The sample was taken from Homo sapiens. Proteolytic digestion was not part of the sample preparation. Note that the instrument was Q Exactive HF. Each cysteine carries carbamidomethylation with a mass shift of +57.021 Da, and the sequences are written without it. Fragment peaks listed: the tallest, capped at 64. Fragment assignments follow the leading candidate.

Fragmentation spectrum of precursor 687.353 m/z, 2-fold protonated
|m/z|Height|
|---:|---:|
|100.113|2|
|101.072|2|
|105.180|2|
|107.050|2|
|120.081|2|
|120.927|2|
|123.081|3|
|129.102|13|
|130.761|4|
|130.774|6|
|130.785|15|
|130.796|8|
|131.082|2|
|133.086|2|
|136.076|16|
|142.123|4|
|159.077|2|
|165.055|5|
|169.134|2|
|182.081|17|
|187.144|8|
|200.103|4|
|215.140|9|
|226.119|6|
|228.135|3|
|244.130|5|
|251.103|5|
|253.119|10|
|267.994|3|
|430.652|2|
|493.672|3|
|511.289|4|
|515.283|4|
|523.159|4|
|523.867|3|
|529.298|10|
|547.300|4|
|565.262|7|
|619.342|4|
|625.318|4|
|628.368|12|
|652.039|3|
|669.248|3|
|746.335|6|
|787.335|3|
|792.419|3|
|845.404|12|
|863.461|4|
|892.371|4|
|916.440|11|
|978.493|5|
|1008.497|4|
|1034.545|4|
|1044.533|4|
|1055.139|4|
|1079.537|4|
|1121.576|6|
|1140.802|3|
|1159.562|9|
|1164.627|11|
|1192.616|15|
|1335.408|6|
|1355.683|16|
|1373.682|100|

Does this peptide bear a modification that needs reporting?
No, none to report.

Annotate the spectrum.
182.081 = y1, 136.076 = Imm-Y, 1192.616 = b11, 845.404 = y7, 628.368 = b6, 916.440 = y8, 1164.627 = a11, 253.119 = y2, 529.298 = b5, 215.140 = b2, 1159.562 = y10, 187.144 = a2, 746.335 = y6, 1121.576 = b10, 1034.545 = b9, 1044.533 = y9, 511.289 = b5-H2O

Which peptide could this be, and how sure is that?
LTDKAVKDYSAY - near certain

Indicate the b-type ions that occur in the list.
b2, b5, b6, b9, b10 and b11.

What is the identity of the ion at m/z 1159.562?
The m/z 1159.562 peak is y10, meaning the last 10 residues (DKAVKDYSAY), charge 1+.